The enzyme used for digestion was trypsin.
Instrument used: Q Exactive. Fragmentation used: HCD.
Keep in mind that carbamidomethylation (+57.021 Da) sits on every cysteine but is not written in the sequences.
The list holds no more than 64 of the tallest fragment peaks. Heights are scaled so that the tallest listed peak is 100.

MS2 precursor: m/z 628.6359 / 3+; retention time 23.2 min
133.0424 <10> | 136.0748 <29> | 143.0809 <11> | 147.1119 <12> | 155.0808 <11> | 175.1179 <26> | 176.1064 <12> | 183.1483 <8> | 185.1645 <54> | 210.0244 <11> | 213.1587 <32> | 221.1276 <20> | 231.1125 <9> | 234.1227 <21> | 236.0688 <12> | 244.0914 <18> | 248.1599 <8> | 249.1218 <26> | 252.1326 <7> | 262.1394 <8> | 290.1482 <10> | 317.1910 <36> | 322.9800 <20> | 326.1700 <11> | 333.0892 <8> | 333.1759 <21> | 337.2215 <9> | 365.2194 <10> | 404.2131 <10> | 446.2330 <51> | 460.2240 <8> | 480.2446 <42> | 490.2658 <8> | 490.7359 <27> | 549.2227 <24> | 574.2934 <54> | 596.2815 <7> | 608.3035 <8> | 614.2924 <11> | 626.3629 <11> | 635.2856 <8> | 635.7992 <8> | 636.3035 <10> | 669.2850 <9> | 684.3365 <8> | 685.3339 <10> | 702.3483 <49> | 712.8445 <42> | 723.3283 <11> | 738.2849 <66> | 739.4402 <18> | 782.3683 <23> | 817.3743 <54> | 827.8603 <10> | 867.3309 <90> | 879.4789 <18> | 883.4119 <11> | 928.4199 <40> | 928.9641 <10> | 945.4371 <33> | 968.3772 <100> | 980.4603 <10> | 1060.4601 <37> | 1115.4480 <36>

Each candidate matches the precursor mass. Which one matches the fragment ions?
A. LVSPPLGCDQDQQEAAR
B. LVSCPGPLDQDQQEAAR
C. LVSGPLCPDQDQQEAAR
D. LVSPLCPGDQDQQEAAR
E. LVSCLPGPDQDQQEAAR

The answer is B, LVSCPGPLDQDQQEAAR.

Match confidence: high, 99%
Peak labels: 175.1179 [y1]; 317.1910 [y3]; 446.2330 [y4]; 574.2934 [y5]; 702.3483 [y6]; 817.3743 [y7]; 945.4371 [y8]; 1060.4601 [y9]; 635.7992 [y11 2+]; 712.8445 [y13 2+]; 213.1587 [b2]; 460.2240 [b4]; 614.2924 [b6]; 684.3365 [y6-H2O]; 827.8603 [y15-NH3 2+]; 596.2815 [b6-H2O]; 185.1645 [a2]; 252.1326 [PGP internal]; 326.1700 [PLD internal]; 480.2446 [PGPLD internal]; 608.3035 [PGPLDQ internal]; 133.0424 [imm(C(cam))]; 636.3035 [y11 2+ M+1]